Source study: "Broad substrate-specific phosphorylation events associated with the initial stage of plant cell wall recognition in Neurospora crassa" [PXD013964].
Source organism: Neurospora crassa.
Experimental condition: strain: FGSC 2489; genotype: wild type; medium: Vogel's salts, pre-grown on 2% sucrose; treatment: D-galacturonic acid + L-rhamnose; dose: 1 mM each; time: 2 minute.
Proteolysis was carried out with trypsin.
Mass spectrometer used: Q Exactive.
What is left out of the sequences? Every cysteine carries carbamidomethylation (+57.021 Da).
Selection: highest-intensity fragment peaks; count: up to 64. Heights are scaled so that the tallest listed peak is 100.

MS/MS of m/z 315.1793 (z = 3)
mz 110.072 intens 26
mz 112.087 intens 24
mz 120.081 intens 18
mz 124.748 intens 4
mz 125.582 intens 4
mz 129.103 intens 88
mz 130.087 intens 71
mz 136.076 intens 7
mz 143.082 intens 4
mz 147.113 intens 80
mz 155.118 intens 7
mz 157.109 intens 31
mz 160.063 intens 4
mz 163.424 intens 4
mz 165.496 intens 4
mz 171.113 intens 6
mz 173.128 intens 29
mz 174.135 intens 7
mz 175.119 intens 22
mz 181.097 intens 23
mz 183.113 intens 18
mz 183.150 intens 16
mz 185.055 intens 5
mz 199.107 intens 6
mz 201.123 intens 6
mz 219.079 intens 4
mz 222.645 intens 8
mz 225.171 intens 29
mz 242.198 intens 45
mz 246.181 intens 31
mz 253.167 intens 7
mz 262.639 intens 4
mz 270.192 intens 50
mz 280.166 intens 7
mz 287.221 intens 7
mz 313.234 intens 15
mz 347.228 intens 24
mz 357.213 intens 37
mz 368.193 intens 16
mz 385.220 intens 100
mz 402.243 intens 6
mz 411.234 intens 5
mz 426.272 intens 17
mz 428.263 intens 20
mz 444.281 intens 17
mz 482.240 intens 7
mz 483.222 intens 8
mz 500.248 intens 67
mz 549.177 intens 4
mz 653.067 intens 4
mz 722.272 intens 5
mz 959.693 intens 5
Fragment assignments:
ion	m/z
y1 +K	147.113
y2 +V	246.181
y3 +T	347.228
y4 +P	444.281
y4++	222.645
b2 +RI	270.192
b3 +D	385.220
b4 +D	500.248
y1-H2O	129.103
y1-NH3	130.087
y4-H2O	426.272
b2-NH3	253.167
b3-NH3	368.193
b4-H2O	482.240
b4-NH3	483.222
a2	242.198
internal-PT-CO	171.113
internal-TV-CO	173.128
internal-PT-H2O	181.097
internal-TV-H2O	183.113
internal-PT	199.107
internal-TV	201.123
imm. R-NH3	112.087
ID: RIDDPTVK 0.99
PTMs: none
Monoisotopic mass: 942.5134 Da
Precursor error: +2.8 ppm
Intensity explained: 70%
Bonds covered: 6 of 7
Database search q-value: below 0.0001
Species: Neurospora crassa
Measured neutral mass: 942.516 Da
Order not fixed by the main ion series: R1-I2